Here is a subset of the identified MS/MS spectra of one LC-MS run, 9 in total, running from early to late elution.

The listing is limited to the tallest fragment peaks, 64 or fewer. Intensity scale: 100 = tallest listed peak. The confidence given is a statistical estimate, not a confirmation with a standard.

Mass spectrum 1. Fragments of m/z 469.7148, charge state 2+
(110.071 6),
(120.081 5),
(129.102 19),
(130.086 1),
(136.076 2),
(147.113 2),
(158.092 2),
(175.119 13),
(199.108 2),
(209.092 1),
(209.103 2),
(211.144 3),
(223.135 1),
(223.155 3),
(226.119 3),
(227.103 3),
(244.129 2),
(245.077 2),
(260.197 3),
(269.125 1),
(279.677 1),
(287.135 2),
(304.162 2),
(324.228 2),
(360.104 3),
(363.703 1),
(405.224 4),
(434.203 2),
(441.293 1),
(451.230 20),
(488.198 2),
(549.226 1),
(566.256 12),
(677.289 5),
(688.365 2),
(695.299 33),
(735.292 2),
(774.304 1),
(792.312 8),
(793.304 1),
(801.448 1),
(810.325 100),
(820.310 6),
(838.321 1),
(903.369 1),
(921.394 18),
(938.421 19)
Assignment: KDEDFER
Est. probability: 0.99
Modifications: none
Cleavages seen: 6 of 6
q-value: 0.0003
Measured neutral mass: 937.415 Da
Stretches of unproven order: none
Interpreted peaks: 175.119 y1+ | 304.162 y2+ | 451.230 y3+ | 566.256 y4+ | 695.299 y5+ | 810.325 y6+ | 244.129 b2+ | 488.198 b4+ | 158.092 y1-NH3+ | 287.135 y2-NH3+ | 434.203 y3-NH3+ | 549.226 y4-NH3+ | 677.289 y5-H2O+ | 792.312 y6-H2O+ | 793.304 y6-NH3+ | 226.119 b2-H2O+ | 227.103 b2-NH3+ | 938.421 parent+ | 245.077 int DE | 360.104 int DED | 120.081 Imm-F

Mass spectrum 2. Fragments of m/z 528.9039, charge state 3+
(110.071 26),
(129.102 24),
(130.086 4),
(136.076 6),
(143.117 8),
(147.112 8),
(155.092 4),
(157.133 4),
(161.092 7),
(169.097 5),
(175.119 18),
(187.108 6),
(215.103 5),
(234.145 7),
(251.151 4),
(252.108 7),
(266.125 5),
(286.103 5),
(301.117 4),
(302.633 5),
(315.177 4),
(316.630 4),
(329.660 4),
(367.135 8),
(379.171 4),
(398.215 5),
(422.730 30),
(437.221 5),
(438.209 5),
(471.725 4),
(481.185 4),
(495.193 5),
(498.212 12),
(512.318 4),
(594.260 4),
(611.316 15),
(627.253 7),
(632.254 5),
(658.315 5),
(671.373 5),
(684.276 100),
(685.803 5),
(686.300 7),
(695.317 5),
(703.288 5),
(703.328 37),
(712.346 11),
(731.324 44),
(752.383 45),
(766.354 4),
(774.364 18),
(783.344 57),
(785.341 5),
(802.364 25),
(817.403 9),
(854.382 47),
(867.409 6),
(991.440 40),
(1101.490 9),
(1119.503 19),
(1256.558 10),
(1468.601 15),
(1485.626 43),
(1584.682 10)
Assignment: VDNHQHAVGEC[+57.0215]YR
Est. probability: 0.99
Modifications: carbamidomethylation on C11
Cleavages seen: 11 of 12
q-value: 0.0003
Measured neutral mass: 1583.690 Da
Stretches of unproven order: C11-Y12
Interpreted peaks: 175.119 y1+ | 498.212 y3+ | 627.253 y4+ | 684.276 y5+ | 783.344 y6+ | 854.382 y7+ | 991.440 y8+ | 1119.503 y9+ | 1256.558 y10+ | 685.803 y11++ | 1485.626 y12+ | 215.103 b2+ | 594.260 b5+ | 731.324 b6+ | 802.364 b7+ | 481.185 y3-NH3+ | 1101.490 y9-H2O+ | 1468.601 y12-NH3+ | 187.108 a2+ | 703.328 a6+ | 774.364 a7+ | 252.108 int NH | 266.125 int HQ | 367.135 int DNH | 495.193 int DNHQ | 110.071 Imm-H | 136.076 Imm-Y | 686.300 y11++ isotope

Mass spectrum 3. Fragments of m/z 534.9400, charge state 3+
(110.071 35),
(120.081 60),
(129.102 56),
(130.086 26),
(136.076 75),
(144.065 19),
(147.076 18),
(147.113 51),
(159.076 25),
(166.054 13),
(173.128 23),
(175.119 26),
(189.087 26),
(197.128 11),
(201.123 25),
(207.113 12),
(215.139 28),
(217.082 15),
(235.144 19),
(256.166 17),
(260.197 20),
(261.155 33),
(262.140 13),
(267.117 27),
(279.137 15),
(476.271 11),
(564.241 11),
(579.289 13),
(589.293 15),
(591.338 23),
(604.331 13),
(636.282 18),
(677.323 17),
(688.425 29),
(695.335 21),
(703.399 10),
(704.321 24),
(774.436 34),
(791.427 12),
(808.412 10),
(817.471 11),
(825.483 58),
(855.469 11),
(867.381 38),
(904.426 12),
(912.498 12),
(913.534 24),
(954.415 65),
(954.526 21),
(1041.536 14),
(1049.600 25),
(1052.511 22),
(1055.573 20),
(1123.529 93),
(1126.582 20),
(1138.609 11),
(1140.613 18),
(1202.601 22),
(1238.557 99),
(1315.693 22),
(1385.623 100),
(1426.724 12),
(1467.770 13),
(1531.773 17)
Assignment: ASEIM[+15.9949]THEVITLDK
Est. probability: 0.99
Modifications: oxidation on M5
Cleavages seen: 11 of 13
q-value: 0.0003
Measured neutral mass: 1601.798 Da
Stretches of unproven order: V9-I10, T11-L12
Interpreted peaks: 147.113 y1+ | 262.140 y2+ | 476.271 y4+ | 688.425 y6+ | 817.471 y7+ | 954.526 y8+ | 1055.573 y9+ | 1202.601 y10+ | 1315.693 y11+ | 1531.773 y13+ | 159.076 b2+ | 129.102 y1-H2O+ | 130.086 y1-NH3+ | 1138.609 y10-CH4SO+ | 1426.724 y12-H2O+ | 1467.770 y13-CH4SO+ | 110.071 Imm-H
Another precursor seems to contribute: MYAVIETGGK [z=2] - 261.155 y3+ | 604.331 y6+ | 703.399 y7+ | 774.436 y8+

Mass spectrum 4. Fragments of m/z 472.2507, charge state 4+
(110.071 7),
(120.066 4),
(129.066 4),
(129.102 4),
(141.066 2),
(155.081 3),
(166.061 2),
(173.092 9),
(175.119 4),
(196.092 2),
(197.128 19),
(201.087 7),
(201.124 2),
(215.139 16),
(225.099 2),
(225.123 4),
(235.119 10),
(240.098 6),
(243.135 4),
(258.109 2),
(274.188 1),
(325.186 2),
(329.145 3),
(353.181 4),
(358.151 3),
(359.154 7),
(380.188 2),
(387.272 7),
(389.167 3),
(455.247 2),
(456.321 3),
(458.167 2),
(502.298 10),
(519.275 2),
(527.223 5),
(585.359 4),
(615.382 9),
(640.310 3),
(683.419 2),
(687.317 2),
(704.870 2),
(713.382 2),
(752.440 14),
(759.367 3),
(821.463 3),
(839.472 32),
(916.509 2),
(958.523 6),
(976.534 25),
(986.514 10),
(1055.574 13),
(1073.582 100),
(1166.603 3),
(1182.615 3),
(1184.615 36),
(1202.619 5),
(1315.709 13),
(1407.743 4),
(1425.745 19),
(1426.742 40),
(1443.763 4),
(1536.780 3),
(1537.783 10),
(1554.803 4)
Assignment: ELAEQLEPHSHLDLVR
Est. probability: 0.99
Modifications: none
Cleavages seen: 13 of 15
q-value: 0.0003
Measured neutral mass: 1884.974 Da
Stretches of unproven order: E1-L2, A3-E4
Interpreted peaks: 175.119 y1+ | 274.188 y2+ | 387.272 y3+ | 502.298 y4+ | 615.382 y5+ | 752.440 y6+ | 839.472 y7+ | 976.534 y8+ | 1073.582 y9+ | 1202.619 y10+ | 1315.709 y11+ | 1443.763 y12+ | 243.135 b2+ | 821.463 y7-H2O+ | 958.523 y8-H2O+ | 1055.574 y9-H2O+ | 1184.615 y10-H2O+ | 1425.745 y12-H2O+ | 1426.742 y12-NH3+ | 713.382 y12-H2O++ | 1554.803 y13-H2O+ | 225.123 b2-H2O+ | 215.139 a2+ | 173.092 int AE-CO | 201.087 int AE | 225.099 int HS | 235.119 int PH | 240.098 int EQ-H2O | 258.109 int EQ | 329.145 int AEQ | 687.317 int PHSHLD | 110.071 Imm-H

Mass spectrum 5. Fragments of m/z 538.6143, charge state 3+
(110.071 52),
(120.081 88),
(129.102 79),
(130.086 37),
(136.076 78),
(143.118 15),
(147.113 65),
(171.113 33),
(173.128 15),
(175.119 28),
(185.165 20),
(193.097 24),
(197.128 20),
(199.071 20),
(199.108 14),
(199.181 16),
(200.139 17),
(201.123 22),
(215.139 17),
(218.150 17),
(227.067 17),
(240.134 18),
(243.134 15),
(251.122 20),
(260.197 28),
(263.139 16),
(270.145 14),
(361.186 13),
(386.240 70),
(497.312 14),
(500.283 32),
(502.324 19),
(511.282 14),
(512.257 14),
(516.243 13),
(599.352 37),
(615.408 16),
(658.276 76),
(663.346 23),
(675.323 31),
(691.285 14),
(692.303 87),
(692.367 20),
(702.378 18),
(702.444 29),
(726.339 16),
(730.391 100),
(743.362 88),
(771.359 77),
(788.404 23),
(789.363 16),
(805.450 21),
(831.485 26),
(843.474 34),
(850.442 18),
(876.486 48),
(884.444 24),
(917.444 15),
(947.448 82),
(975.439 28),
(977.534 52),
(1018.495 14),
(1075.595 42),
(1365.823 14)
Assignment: MFQHNIIMVNPAAK
Est. probability: 0.99
Modifications: none
Cleavages seen: 8 of 13
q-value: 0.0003
Measured neutral mass: 1612.821 Da
Stretches of unproven order: M1-N5, P11-A12
Interpreted peaks: 147.113 y1+ | 218.150 y2+ | 386.240 y4+ | 500.283 y5+ | 599.352 y6+ | 730.391 y7+ | 843.474 y8+ | 658.276 b5+ | 771.359 b6+ | 884.444 b7+ | 129.102 y1-H2O+ | 130.086 y1-NH3+ | 200.139 y2-H2O+ | 201.123 y2-NH3+ | 251.122 a2+ | 743.362 a6+ | 240.134 int PAA | 110.071 Imm-H | 120.081 Imm-F

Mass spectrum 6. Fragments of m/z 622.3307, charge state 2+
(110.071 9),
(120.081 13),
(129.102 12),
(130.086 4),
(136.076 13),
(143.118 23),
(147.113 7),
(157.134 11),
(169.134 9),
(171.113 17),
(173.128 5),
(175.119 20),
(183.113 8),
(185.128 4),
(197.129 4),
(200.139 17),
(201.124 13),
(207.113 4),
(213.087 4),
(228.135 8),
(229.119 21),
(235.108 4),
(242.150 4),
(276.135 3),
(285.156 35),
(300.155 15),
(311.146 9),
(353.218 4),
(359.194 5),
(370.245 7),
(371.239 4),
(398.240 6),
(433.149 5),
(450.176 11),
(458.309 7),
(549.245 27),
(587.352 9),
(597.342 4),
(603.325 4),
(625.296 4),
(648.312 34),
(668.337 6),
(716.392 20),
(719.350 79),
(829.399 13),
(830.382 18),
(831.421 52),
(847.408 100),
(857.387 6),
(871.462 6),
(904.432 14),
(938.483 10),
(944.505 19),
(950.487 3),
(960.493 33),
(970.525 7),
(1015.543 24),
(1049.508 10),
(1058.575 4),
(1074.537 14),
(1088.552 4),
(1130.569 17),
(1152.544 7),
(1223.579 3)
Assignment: LDALDEEALVR
Est. probability: 0.99
Modifications: none
Cleavages seen: 9 of 10
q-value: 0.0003
Measured neutral mass: 1242.647 Da
Stretches of unproven order: L9-V10
Interpreted peaks: 175.119 y1+ | 458.309 y4+ | 587.352 y5+ | 716.392 y6+ | 831.421 y7+ | 944.505 y8+ | 1015.543 y9+ | 1130.569 y10+ | 229.119 b2+ | 300.155 b3+ | 857.387 b8+ | 370.245 y3-NH3+ | 201.124 a2+ | 829.399 a8+

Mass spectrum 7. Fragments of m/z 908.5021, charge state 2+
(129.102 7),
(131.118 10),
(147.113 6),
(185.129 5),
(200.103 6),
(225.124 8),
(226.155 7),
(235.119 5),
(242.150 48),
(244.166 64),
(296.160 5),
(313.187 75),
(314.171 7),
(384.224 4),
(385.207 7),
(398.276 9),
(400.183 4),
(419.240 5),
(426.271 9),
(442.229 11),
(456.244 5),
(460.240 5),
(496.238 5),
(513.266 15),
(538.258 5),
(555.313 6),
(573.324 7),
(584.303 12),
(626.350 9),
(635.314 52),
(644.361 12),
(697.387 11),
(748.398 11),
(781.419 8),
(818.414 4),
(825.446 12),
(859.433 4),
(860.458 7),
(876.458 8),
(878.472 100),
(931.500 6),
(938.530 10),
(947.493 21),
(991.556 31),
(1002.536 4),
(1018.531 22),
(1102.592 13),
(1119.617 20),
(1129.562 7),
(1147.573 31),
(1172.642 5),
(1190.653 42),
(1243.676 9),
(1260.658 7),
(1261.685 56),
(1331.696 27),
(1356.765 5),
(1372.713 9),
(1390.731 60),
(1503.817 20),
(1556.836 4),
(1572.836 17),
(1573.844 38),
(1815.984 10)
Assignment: IQAIEAAQLPHALTDPK
Est. probability: 0.99
Modifications: none
Cleavages seen: 14 of 16
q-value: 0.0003
Measured neutral mass: 1814.990 Da
Stretches of unproven order: I1-Q2, T14-D15
Interpreted peaks: 147.113 y1+ | 244.166 y2+ | 460.240 y4+ | 573.324 y5+ | 644.361 y6+ | 781.419 y7+ | 878.472 y8+ | 991.556 y9+ | 1119.617 y10+ | 1190.653 y11+ | 1261.685 y12+ | 1390.731 y13+ | 1503.817 y14+ | 242.150 b2+ | 313.187 b3+ | 426.271 b4+ | 555.313 b5+ | 626.350 b6+ | 697.387 b7+ | 825.446 b8+ | 938.530 b9+ | 1172.642 b11+ | 1243.676 b12+ | 1356.765 b13+ | 1572.836 b15+ | 129.102 y1-H2O+ | 226.155 y2-H2O+ | 442.229 y4-H2O+ | 860.458 y8-H2O+ | 1102.592 y10-NH3+ | 1372.713 y13-H2O+ | 1556.836 y15-H2O+ | 225.124 b2-NH3+ | 296.160 b3-NH3+ | 398.276 a4+ | 1815.984 parent+ | 185.129 int AI | 200.103 int QA | 235.119 int PH | 314.171 int AIE | 384.224 int AAQL | 385.207 int AIEA | 400.183 int EAAQ | 419.240 int LPHA | 635.314 int PHALTD

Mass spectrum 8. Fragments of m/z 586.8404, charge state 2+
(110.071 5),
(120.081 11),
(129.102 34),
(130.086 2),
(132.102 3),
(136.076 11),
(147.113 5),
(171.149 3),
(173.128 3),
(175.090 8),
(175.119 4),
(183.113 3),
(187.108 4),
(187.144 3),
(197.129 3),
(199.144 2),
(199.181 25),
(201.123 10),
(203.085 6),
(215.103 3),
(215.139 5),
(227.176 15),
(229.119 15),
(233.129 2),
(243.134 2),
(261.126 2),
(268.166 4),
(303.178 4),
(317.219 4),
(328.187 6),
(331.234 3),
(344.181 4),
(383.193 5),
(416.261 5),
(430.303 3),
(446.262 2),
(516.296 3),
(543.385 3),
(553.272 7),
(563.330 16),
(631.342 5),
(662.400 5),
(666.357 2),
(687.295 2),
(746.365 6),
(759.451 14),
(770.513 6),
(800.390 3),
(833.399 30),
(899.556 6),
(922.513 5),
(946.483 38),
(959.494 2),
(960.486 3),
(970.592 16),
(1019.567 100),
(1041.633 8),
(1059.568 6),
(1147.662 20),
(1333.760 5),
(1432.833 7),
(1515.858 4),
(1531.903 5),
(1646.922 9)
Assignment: MAAENLLIGLK
Est. probability: 0.90
Modifications: none
Cleavages seen: 8 of 10
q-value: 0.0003
Measured neutral mass: 1171.666 Da
Stretches of unproven order: N5-L6, G9-L10
Interpreted peaks: 147.113 y1+ | 317.219 y3+ | 430.303 y4+ | 543.385 y5+ | 770.513 y7+ | 899.556 y8+ | 970.592 y9+ | 1041.633 y10+ | 203.085 b2+ | 129.102 y1-H2O+ | 130.086 y1-NH3+ | 175.090 a2+
Another precursor seems to contribute: IDVVSVKPYPVFLGAR [z=3] - 175.119 y1+ | 229.119 b2+ | 303.178 y3+ | 328.187 b3+ | 416.261 y4+ | 563.330 y5+ | 662.400 y6+ | 759.451 y7+ | 922.513 y8+ | 1019.567 y9+ | 1147.662 y10+ | 1333.760 y12+ | 1432.833 y13+ | 1531.903 y14+ | 1646.922 y15+

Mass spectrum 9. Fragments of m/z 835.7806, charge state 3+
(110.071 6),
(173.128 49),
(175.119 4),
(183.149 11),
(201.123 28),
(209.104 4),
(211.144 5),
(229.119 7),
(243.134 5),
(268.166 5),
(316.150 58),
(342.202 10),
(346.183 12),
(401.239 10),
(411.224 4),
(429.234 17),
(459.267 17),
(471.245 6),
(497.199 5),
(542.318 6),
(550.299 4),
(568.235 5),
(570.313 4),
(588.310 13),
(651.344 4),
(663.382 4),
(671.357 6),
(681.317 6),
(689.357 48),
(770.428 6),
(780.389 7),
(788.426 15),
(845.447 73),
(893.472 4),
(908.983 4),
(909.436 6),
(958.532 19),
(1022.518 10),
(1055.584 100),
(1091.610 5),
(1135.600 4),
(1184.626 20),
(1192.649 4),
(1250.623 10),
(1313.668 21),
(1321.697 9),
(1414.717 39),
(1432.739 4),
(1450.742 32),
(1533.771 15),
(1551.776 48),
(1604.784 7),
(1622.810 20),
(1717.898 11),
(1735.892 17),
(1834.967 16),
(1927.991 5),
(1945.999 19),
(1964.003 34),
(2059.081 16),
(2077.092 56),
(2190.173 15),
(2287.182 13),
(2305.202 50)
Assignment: SLDILEVLAHTEEPLGVTEIGNR
Est. probability: 0.99
Modifications: none
Cleavages seen: 20 of 22
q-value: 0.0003
Measured neutral mass: 2504.320 Da
Stretches of unproven order: S1-L2, G21-N22
Interpreted peaks: 175.119 y1+ | 346.183 y3+ | 459.267 y4+ | 588.310 y5+ | 689.357 y6+ | 788.426 y7+ | 845.447 y8+ | 958.532 y9+ | 1055.584 y10+ | 1184.626 y11+ | 1313.668 y12+ | 1414.717 y13+ | 1551.776 y14+ | 1622.810 y15+ | 1735.892 y16+ | 1834.967 y17+ | 1964.003 y18+ | 2077.092 y19+ | 2190.173 y20+ | 2305.202 y21+ | 201.123 b2+ | 316.150 b3+ | 429.234 b4+ | 542.318 b5+ | 671.357 b6+ | 770.428 b7+ | 1091.610 b10+ | 1192.649 b11+ | 1321.697 b12+ | 1450.742 b13+ | 1717.898 b16+ | 908.983 b17++ | 1533.771 y14-H2O+ | 1945.999 y18-H2O+ | 2059.081 y19-H2O+ | 2287.182 y21-H2O+ | 411.224 b4-H2O+ | 1432.739 b13-H2O+ | 173.128 a2+ | 401.239 a4+ | 183.149 int PL-CO | 209.104 int AH | 211.144 int PL | 229.119 int LD | 243.134 int LE | 268.166 int PLG | 342.202 int LDI | 471.245 int DILE | 497.199 int HTEE | 110.071 Imm-H

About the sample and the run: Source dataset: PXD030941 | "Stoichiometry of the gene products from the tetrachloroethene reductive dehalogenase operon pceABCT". Protease: trypsin. The mass spectrometer was Orbitrap Exploris 480.